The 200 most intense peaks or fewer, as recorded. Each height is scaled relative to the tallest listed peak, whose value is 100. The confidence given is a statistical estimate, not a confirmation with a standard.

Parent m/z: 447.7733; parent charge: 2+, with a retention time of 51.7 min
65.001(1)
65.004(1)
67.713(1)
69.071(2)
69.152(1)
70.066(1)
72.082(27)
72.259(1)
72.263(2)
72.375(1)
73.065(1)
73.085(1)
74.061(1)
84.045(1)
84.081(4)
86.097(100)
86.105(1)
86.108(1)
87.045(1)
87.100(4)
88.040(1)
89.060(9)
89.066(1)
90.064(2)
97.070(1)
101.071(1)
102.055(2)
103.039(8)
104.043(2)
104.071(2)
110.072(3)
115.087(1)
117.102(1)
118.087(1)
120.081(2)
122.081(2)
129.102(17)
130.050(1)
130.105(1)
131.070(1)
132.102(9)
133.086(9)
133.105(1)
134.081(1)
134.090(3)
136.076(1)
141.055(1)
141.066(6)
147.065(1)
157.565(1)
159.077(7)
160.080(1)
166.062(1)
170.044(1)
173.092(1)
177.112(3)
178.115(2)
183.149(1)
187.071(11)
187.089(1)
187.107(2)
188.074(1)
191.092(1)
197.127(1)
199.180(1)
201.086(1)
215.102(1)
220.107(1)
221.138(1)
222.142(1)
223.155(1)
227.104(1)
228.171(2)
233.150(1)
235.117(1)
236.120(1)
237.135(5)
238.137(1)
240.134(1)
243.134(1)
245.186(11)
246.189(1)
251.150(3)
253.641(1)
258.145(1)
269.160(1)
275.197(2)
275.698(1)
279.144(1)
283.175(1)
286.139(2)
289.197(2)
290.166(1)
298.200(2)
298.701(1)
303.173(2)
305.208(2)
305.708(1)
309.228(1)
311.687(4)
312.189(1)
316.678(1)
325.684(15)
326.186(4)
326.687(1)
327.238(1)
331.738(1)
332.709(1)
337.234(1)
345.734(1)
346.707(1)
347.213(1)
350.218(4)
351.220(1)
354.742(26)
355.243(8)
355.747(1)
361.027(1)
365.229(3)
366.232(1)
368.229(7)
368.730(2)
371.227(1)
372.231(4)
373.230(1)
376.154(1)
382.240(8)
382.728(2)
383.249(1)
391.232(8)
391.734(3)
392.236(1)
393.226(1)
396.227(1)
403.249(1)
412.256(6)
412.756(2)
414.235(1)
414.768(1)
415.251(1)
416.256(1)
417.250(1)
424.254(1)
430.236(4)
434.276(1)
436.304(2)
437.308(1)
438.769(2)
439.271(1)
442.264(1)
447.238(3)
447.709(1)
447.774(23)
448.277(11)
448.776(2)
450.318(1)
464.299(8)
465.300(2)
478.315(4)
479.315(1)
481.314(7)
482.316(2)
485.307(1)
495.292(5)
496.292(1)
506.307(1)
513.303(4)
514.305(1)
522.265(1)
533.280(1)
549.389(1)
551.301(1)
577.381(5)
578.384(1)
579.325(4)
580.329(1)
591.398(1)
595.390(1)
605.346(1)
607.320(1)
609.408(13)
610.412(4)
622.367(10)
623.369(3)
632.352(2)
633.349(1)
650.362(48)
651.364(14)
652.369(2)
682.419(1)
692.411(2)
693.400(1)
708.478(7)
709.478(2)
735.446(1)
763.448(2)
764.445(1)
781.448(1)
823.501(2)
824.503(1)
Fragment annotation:
86.097  immonium L/I
650.362  b6
72.082  immonium V
354.742  y6^2
447.774  precursor^2
325.684  b6^2
651.364  b6 13C
609.408  y5
187.071  b2
245.186  y2
448.277  precursor^2 13C
622.367  a6
132.102  y1
464.299  internal-VKVH
355.243  y6^2 13C
159.077  a2
481.314  y4
708.478  y6
412.256  y7^2
495.292  b5-H2O
237.135  internal-VH
513.303  b5
478.315  internal-KVHI
610.412  y5 13C
350.218  internal-VHI
326.186  b6^2 13C
84.081  immonium K-NH3
251.150  internal-HI
110.072  immonium H
623.369  a6 13C
365.229  internal-KVH
763.448  b7
412.756  y7^2 13C
228.171  internal-VK
823.501  y7
709.478  y6 13C
187.107  internal-DV-CO
448.776  precursor^2 13C2
465.300  internal-VKVH 13C
305.208  y5^2
632.352  b6-H2O
438.769  precursor-H2O^2
286.139  b3
482.316  y4 13C
652.369  b6 13C2
414.235  b4
496.292  b5-H2O 13C
355.747  y6^2 13C2
246.189  y2 13C
479.315  internal-KVHI 13C
514.305  b5 13C
258.145  a3
223.155  internal-HI-CO
764.445  b7 13C
824.503  y7 13C
735.446  a7
215.102  internal-DV
188.074  b2 13C
403.249  y7-H2O^2
238.137  internal-VH 13C
133.105  y1 13C
88.040  immonium D
366.232  internal-KVH 13C
326.687  b6^2 13C2
351.220  internal-VHI 13C
327.238  internal-VKV
396.227  b4-H2O
305.708  y5^2 13C
316.678  b6-H2O^2
485.307  a5
439.271  precursor-H2O^2 13C
160.080  a2 13C
442.264  internal-DVKV
Candidate: ADVKVHIL
Conf.: 99%
Not ruled out: nothing close
Elemental formula: C41H71N11O11 | Calculated mass: 893.5335 Da | Error: -1.6 ppm | Bond coverage: 7 of 7 | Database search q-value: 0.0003 | Species: Homo sapiens | Measured neutral mass: 893.532 Da

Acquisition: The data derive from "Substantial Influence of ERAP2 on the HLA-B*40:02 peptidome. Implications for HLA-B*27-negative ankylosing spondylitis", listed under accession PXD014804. Taxon: Homo sapiens. The sample: strain: HMy2.C1R transfected with HLA-B*40:02; material: B lymphoblastoid cells; extract: HLA class I-bound peptides (W6/32 immunoaffinity, acid elution). Proteolytic digestion was not part of the sample preparation. Spectra were acquired by HCD fragmentation; the instrument was Q Exactive.